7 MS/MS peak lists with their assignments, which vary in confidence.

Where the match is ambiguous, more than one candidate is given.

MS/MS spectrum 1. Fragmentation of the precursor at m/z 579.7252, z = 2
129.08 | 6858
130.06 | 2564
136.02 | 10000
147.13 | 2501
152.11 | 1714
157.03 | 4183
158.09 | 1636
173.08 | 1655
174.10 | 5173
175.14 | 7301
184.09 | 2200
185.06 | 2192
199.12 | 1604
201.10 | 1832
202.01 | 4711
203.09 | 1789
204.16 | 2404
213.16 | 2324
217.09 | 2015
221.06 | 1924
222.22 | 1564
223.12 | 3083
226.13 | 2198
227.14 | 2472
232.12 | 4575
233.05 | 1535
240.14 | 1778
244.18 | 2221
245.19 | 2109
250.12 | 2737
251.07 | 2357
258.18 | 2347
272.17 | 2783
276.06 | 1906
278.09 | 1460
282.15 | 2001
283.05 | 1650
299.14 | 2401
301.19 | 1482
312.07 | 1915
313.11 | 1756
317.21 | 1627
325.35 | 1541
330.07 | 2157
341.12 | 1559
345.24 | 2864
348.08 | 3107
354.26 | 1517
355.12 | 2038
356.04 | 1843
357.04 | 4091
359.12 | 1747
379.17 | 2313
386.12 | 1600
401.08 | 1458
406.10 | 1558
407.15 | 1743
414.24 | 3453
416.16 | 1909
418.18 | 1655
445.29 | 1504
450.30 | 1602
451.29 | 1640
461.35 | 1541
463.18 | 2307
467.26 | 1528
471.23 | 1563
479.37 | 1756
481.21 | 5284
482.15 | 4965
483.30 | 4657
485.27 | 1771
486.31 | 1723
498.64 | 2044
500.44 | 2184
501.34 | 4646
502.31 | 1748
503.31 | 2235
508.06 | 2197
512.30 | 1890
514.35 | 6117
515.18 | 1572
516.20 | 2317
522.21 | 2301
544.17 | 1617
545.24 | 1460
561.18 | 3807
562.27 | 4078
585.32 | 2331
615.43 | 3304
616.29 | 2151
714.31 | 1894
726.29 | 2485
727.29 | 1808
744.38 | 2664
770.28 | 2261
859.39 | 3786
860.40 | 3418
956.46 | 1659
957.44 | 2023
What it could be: {"NSDENSS[Phospho]IGR": "85%", "NSDENS[Phospho]SIGR": "10%"}
The site of the modification is ambiguous.
Organism: Mus musculus; Observed mass: 1157.436 Da; Order not fixed by the main ion series: N1-S2, N5-S6
Marked peaks (first sequence):
157.03  y1-H2O
174.10  a2
175.14  y1
184.09  b2-H2O
202.01  b2
232.12  y2
299.14  b3-H2O
317.21  b3
345.24  y3
357.04  y6^2+
414.24  y4-H3PO4
418.18  a4
501.34  y5-H3PO4
502.31  y5-H3PO4 13C
512.30  y4
615.43  y6-H3PO4
744.38  y7-H3PO4
859.39  y8-H3PO4
957.44  y8

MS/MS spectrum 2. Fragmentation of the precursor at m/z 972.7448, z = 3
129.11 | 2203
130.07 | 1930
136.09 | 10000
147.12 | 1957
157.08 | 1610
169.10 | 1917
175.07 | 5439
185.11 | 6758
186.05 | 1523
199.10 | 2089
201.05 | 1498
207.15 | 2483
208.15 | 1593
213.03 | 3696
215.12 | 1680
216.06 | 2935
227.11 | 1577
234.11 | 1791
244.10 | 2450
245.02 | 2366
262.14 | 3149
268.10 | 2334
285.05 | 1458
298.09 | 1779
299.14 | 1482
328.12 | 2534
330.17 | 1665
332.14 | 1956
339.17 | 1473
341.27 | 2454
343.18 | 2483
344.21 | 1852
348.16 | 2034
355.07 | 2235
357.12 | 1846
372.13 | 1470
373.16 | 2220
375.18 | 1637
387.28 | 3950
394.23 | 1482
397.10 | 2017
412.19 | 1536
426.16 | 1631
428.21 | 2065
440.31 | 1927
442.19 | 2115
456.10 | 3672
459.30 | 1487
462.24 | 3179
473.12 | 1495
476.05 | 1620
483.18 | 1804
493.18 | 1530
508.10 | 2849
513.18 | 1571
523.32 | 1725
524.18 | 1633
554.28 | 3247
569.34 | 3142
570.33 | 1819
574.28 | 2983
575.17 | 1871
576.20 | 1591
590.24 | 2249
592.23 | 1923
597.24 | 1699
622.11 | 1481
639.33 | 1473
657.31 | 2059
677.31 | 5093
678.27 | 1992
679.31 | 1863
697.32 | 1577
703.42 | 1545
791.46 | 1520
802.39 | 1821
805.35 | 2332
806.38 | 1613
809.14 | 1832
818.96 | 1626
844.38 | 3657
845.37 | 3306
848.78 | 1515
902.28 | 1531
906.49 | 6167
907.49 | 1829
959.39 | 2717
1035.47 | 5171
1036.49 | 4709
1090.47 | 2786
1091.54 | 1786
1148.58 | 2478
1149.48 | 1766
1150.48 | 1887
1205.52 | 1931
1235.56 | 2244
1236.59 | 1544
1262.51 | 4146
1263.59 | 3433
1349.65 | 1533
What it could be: {"SQSSEGVS[Phospho]SLSSS[Phospho]PSNSLETQSQSLSR": "15%", "SQSSEGVSS[Phospho]LSSS[Phospho]PSNSLETQSQSLSR": "15%", "SQSSEGVS[Phospho]SLSSSPS[Phospho]NSLETQSQSLSR": "10%", "SQSSEGVSS[Phospho]LSSSPS[Phospho]NSLETQSQSLSR": "10%", "another sequence or form": "50%"}
The site of the modification is ambiguous.
Observed mass: 2915.213 Da
Marked peaks (first sequence):
157.08  y1-H2O
175.07  y1
216.06  b2
244.10  y2-H2O
262.14  y2
285.05  b3-H2O
339.17  y6^2+
372.13  b4-H2O
375.18  y3
462.24  y4
590.24  y5
677.31  y6
678.27  y6 13C
805.35  y7
906.49  y8
907.49  y8 13C
1035.47  y9
1148.58  y10
1149.48  y10 13C
1150.48  y22-H3PO4^2+
1235.56  y11
1236.59  y11 13C
1262.51  b24-H2O^2+
1349.65  y12

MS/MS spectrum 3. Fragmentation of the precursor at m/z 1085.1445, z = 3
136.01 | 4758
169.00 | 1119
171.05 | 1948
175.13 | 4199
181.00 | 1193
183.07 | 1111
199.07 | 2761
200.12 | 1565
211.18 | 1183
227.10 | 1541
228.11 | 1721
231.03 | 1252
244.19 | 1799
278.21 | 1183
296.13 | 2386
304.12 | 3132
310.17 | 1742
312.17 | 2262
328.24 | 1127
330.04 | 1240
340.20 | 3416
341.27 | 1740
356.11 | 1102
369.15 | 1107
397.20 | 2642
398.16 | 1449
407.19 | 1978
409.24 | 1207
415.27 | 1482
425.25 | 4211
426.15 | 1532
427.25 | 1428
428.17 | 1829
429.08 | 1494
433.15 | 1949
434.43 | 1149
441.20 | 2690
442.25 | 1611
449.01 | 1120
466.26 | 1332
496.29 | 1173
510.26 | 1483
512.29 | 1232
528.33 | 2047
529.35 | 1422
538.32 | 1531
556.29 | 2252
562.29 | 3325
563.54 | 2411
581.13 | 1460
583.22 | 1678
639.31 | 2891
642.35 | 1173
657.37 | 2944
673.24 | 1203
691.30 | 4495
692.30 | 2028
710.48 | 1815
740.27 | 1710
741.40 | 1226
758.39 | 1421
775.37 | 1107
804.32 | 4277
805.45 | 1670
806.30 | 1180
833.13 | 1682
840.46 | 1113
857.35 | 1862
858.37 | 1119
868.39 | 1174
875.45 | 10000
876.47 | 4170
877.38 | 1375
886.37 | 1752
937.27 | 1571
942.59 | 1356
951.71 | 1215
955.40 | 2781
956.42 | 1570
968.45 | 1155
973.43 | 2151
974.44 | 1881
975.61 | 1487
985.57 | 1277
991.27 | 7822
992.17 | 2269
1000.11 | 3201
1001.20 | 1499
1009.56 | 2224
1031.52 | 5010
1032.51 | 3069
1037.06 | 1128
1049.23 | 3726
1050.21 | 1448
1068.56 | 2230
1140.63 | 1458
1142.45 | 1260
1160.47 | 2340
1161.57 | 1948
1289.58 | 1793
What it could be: {"TPLESETQSIAPPTES[Phospho]SEEEGVALEEEER": "40%", "TPLESETQSIAPPTESS[Phospho]EEEGVALEEEER": "35%", "TPLESETQSIAPPT[Phospho]ESSEEEGVALEEEER": "20%"}
The site of the modification is ambiguous.
Organism: Mus musculus; Observed mass: 3252.412 Da
Marked peaks (first sequence):
175.13  y1
199.07  b2
304.12  y2
312.17  b3
433.15  y3
441.20  b4
510.26  b5-H2O
528.33  b5
562.29  y4
639.31  b6-H2O
657.37  b6
673.24  y5-H2O
691.30  y5
692.30  y5 13C
758.39  b7
804.32  y6
805.45  y6 13C
868.39  b8-H2O
875.45  y7
876.47  y7 13C
886.37  b8
955.40  b9-H2O
973.43  b9
1000.11  y18-H3PO4^2+ or y17^2+
1031.52  y9
1032.51  y9 13C
1049.23  y18^2+
1068.56  b10-H2O
1140.63  b21^2+ or b11-NH3
1160.47  y10
1161.57  y10 13C
1289.58  y11

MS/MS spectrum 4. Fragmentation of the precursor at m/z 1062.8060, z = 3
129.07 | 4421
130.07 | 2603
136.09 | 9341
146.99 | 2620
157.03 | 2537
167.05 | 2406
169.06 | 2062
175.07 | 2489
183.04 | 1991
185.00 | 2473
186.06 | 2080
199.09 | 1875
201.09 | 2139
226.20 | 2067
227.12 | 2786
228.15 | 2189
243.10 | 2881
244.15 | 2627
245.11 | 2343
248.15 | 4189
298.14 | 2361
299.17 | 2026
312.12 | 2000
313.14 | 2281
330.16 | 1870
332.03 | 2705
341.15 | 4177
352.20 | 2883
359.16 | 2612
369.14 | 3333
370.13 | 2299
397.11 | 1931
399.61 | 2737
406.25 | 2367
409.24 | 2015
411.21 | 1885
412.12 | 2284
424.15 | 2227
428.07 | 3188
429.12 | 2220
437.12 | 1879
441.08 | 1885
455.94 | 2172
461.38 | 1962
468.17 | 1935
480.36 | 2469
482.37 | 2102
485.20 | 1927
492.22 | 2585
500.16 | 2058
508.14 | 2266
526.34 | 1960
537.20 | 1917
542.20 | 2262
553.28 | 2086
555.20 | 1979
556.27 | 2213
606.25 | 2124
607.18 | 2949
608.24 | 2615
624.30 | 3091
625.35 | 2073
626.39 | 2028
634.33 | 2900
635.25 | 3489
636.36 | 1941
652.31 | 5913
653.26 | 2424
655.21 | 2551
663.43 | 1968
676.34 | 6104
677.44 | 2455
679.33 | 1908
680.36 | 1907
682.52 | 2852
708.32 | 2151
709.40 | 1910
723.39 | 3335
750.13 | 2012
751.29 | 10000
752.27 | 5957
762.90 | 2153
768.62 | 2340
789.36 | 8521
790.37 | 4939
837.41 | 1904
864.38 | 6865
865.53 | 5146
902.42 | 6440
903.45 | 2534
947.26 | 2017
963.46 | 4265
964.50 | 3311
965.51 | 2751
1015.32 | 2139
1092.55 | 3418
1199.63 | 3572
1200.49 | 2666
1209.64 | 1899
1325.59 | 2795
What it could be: none found
Observed mass: 3185.396 Da

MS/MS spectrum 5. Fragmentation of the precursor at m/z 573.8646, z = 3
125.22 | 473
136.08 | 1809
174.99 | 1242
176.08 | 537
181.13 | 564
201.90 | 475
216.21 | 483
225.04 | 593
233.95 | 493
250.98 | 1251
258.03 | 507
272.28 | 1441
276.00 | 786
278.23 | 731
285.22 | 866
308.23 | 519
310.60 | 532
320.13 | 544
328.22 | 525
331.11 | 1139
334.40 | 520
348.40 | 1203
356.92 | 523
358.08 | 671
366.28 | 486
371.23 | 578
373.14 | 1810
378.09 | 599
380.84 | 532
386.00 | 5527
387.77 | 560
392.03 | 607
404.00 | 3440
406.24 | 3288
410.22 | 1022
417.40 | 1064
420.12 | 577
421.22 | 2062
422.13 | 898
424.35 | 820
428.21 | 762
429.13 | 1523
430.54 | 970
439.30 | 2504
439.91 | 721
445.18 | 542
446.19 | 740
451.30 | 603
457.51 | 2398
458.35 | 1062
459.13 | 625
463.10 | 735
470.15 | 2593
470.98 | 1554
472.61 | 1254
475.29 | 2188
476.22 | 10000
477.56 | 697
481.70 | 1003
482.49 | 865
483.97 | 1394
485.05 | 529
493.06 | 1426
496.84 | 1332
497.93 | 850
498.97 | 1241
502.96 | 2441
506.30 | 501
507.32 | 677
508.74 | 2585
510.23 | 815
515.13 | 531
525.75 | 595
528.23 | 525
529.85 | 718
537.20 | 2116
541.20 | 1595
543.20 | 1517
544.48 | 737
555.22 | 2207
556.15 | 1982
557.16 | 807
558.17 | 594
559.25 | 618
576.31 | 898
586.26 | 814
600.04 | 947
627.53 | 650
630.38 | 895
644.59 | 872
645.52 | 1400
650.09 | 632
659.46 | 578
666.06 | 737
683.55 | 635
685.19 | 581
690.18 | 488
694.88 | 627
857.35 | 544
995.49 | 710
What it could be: {"HHRS[Phospho]S[Phospho]S[Phospho]GSTHSGSR": "70%", "HHRS[Phospho]S[Phospho]SGS[Phospho]THSGSR": "15%", "another sequence or form": "15%"}
The site of the modification is ambiguous.
Organism: Mus musculus; Observed mass: 1718.572 Da
Marked peaks (first sequence):
174.99  y1
250.98  b4-H3PO4^2+
272.28  y5^2+
366.28  y7^2+
406.24  y4
446.19  b7-H3PO4^2+
543.20  y5
645.52  y11^2+
857.35  y9-H3PO4

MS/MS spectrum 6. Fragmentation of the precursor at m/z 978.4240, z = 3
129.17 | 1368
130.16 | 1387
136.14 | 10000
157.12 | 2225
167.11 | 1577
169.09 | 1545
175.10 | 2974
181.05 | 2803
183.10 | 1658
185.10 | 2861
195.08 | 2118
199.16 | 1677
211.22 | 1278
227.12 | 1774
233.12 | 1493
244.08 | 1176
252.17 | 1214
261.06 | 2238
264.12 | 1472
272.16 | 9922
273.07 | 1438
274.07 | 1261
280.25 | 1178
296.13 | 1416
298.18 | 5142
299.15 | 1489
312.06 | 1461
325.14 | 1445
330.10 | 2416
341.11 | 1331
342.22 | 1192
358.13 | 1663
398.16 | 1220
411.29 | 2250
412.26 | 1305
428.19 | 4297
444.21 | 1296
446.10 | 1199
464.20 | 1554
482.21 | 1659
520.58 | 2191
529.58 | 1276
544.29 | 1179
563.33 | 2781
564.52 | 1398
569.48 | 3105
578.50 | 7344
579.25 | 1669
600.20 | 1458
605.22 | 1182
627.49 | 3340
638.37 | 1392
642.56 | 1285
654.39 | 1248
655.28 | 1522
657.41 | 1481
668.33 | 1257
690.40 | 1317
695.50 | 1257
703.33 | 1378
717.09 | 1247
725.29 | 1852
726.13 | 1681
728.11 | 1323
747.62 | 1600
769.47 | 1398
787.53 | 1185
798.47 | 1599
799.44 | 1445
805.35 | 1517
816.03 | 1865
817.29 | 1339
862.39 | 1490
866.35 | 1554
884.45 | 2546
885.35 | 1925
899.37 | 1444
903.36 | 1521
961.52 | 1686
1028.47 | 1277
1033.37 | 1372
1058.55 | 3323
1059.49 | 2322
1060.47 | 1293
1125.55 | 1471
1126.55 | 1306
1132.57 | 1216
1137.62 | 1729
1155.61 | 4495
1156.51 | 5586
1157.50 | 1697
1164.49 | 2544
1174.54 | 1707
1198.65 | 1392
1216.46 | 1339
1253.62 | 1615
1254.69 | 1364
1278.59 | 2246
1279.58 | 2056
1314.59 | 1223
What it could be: {"SPLLSAS[Phospho]HSGNVT[Phospho]PTAPPYLQESS[Phospho]PR": "45%", "SPLLS[Phospho]ASHSGNVT[Phospho]PTAPPYLQESS[Phospho]PR": "20%", "SPLLSASHS[Phospho]GNVT[Phospho]PTAPPYLQESS[Phospho]PR": "20%", "another sequence or form": "15%"}
The site of the modification is ambiguous.
Organism: Mus musculus; Observed mass: 2932.250 Da
Marked peaks (first sequence):
136.14  imm. Y
157.12  a2 or y1-H2O
167.11  b2-H2O
175.10  y1
185.10  b2
272.16  y2
298.18  b3
341.11  y3-H3PO4
411.29  b4
428.19  y4-H3PO4
569.48  b6
578.50  y10-H3PO4^2+
627.49  y10^2+
638.37  b7-H3PO4
655.28  y5
657.41  b13-H3PO4^2+
798.47  y7-H3PO4
805.35  b15^2+
961.52  y8-H3PO4
1058.55  y9-H3PO4
1059.49  y8
1060.47  y8 13C
1132.57  b12-H3PO4
1155.61  y10-H3PO4 or b22-H3PO4^2+
1156.51  y9
1157.50  y9 13C
1253.62  y10
1254.69  y10 13C

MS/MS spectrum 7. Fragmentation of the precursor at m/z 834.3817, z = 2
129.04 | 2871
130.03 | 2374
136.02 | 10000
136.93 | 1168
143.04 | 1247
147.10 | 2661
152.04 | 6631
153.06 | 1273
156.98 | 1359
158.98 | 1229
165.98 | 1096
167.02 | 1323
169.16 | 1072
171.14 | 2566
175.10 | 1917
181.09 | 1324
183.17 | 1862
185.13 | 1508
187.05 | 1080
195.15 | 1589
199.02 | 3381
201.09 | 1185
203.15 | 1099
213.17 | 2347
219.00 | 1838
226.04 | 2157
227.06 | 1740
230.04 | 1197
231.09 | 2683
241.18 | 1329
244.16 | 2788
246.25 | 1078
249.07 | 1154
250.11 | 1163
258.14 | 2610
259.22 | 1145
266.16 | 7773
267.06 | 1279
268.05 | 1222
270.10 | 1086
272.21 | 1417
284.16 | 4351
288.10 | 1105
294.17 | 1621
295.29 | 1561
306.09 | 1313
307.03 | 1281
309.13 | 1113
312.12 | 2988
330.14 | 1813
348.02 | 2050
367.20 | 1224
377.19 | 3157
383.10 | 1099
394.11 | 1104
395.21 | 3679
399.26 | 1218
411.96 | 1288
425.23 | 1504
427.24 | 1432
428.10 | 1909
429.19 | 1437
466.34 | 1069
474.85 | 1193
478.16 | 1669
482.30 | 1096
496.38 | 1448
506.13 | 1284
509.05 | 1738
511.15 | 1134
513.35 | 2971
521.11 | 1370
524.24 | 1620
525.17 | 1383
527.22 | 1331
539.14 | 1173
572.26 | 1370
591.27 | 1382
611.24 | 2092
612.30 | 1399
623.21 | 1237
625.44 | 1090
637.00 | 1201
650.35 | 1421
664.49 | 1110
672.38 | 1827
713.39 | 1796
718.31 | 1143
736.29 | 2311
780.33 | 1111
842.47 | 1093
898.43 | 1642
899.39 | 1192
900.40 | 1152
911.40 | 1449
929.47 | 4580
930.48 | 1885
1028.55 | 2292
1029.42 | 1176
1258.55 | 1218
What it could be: {"ES[Phospho]LTEVSETVTQHK": "55%", "ESLT[Phospho]EVSETVTQHK": "40%"}
The site of the modification is ambiguous.
Organism: Mus musculus; Observed mass: 1666.749 Da
Marked peaks (first sequence):
147.10  y1
199.02  b2-H3PO4
266.16  y2-H2O
284.16  y2
312.12  b3-H3PO4
395.21  y3-NH3
511.15  b4
513.35  y4
713.39  y6
842.47  y7
929.47  y8
930.48  y8 13C
1028.55  y9
1029.42  y9 13C
1258.55  y11

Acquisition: Derived from Mus musculus. Analysis was carried out on Orbitrap Fusion Lumos. Expect fragment mass errors of up to 0.5 m/z.